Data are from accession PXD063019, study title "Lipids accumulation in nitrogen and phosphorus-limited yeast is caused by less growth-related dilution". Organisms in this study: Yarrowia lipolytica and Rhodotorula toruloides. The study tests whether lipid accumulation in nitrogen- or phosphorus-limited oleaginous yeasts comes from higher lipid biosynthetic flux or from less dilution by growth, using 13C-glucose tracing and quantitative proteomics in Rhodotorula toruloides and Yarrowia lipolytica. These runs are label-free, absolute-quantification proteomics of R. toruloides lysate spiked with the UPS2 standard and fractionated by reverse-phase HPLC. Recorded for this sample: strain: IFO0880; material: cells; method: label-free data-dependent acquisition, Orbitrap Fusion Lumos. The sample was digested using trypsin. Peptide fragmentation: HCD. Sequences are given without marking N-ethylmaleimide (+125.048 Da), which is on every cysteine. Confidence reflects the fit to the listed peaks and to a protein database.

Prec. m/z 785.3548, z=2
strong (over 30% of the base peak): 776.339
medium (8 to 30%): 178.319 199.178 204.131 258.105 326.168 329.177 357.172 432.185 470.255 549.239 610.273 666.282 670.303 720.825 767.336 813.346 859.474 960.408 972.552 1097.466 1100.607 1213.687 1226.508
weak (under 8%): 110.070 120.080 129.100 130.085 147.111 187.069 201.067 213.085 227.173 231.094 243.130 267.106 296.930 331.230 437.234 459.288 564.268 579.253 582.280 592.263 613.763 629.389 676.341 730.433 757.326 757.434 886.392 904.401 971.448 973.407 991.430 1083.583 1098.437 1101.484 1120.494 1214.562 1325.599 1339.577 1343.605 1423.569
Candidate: ETLEHFFSFCGK (prob. 0.99)
PTMs: only the fixed ones
Elemental formula: C73H100N16O21S
Calculated monoisotopic mass: 1568.6970 Da
Precursor error: -1.2 ppm
Intensity explained: 61%
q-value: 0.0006
Peak identities: 776.339 (precursor-H2O 2+); 960.408 (y7); 1097.466 (y8); 813.346 (y6); 549.239 (y8 2+); 432.185 (y3); 666.282 (y5); 1226.508 (y9); 204.131 (y2); 720.825 (y11 2+); 670.303 (y10 2+); 610.273 (b5); 326.168 (b3-H2O); 129.100 (y1-H2O); 231.094 (b2); 886.392 (b7-H2O); 243.130 (internal-LE); 110.070 (imm. H); 147.111 (y1); 213.085 (b2-H2O); 613.763 (y9 2+); 904.401 (b7); 592.263 (b5-H2O); 579.253 (y4); 1120.494 (b9-H2O); 1423.569 (b11); 120.080 (imm. F); 267.106 (internal-EH); 582.280 (a5); 130.085 (y1-NH3); 991.430 (b8)